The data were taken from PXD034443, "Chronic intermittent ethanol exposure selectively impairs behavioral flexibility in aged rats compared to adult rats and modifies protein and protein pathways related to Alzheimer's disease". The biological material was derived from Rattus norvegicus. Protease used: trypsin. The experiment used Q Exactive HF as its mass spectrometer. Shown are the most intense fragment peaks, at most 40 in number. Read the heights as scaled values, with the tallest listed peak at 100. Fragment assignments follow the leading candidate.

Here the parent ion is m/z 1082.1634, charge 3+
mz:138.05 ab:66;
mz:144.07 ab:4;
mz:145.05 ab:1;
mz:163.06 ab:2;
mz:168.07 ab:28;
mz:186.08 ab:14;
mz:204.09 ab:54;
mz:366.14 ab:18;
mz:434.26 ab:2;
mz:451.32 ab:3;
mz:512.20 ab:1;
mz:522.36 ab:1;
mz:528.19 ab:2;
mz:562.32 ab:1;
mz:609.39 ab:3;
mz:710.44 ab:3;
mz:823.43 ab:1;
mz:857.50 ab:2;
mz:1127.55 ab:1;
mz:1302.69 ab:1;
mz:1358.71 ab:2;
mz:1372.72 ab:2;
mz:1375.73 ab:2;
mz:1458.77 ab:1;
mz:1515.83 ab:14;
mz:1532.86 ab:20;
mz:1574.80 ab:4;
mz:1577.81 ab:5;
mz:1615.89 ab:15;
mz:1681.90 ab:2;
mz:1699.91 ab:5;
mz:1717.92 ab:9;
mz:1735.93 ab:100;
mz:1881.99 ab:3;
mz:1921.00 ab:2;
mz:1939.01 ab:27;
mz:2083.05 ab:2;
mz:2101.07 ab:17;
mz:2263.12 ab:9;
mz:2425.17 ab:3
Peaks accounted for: y1+ 451.32; y2+ 522.36; y3+ 609.39; y4+ 710.44; y5+ 857.50; b1+ 434.26; b2+ 562.32; b4+ 823.43; HexNAc fragment 138.05; HexNAc fragment 144.07; HexNAc-2H2O 168.07; HexNAc-H2O 186.08; HexNAc 204.09; HexHexNAc 366.14; HexHexNAcFuc 512.20; Hex2HexNAc 528.19; Y0+ 1532.86; Y1+ 1735.93; Y1+Fuc+ 1881.99; Y2+ 1939.01; Y3+ 2101.07; Y4+ 2263.12; Y5+ 2425.17
First choice: [TMTpro]-EQNFTSAK[TMTpro] plus an N-glycan near 1712 Da; its composition is open
Estimated confidence: probable